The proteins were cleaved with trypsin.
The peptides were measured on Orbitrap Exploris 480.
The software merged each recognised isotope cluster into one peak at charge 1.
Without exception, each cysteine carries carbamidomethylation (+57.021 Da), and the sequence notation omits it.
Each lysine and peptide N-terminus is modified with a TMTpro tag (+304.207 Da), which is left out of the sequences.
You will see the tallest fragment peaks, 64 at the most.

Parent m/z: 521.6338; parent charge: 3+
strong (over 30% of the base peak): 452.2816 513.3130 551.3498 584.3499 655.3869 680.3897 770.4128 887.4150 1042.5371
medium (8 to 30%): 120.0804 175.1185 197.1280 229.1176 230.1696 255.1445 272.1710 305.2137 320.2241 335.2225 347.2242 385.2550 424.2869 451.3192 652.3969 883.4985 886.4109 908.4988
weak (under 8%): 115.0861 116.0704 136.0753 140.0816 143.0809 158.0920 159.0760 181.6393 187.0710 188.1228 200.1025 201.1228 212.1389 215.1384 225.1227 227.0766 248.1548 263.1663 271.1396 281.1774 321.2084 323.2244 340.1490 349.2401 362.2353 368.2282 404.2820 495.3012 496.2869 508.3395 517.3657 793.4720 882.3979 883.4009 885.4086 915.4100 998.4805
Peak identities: 175.1185 y1, 272.1710 y2, 385.2550 y3, 513.3130 y4, 584.3499 y5, 655.3869 y6, 770.4128 y7, 883.4985 y8, 452.2816 b1, 551.3498 b2, 680.3897 b3, 793.4720 b4, 908.4988 b5, 158.0920 y1-NH3, 255.1445 y2-NH3, 368.2282 y3-NH3, 495.3012 y4-H2O, 496.2869 y4-NH3, 424.2869 a1, 652.3969 a3, 115.0861 internal AA-CO, 143.0809 internal AA, 159.0760 internal DA-CO, 187.0710 internal DA, 200.1025 internal AQ, 201.1228 internal VE-CO, 229.1176 internal VE, 271.1396 internal AAQ, 120.0804 immonium F, 305.2137 whole tag
Candidates, best first:
  FVELDAAQLPR [99%]
Precursor error: +0.4 ppm
Intensity explained: 70%
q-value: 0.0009
Neutral mass: 1561.880 Da